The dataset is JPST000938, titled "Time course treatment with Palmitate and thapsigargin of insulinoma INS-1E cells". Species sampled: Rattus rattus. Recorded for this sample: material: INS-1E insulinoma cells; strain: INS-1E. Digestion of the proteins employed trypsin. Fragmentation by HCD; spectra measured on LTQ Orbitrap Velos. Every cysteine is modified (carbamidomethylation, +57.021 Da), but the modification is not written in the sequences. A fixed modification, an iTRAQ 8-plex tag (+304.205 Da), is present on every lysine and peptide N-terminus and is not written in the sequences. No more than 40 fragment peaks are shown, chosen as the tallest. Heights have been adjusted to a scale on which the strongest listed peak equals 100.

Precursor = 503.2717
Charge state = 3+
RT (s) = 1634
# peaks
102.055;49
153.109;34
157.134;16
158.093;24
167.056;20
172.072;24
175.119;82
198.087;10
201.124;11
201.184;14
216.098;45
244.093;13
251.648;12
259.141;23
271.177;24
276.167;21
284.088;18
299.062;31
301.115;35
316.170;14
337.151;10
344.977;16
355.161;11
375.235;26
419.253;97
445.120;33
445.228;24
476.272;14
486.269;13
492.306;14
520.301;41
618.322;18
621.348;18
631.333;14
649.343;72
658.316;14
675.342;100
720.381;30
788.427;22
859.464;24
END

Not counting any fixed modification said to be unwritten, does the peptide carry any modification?
Nope.

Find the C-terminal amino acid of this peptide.
Arginine, i.e. R.

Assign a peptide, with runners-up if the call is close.
#1 NTEAIGNEVTR (high)

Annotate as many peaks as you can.
immonium E 102.06
y1-NH3 158.09
internal-GN 172.07
y1 175.12
internal-VT 201.12
internal-NE-CO 216.10
internal-NE 244.09
y2-NH3 259.14
y2 276.17
internal-GNE 301.12
y3 375.24
b1 419.25
y4-H2O 486.27
a2 492.31
b2 520.30
y5 618.32
a3 621.35
b3-H2O 631.33
b3 649.34
y6-NH3 658.32
y6 675.34
b4 720.38
y7 788.43
y8 859.46

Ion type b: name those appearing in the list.
b1, b2, b3 and b4.

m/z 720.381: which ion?
Identity of m/z 720.381: b4 - the first 4 residues (NTEA), charge 1+.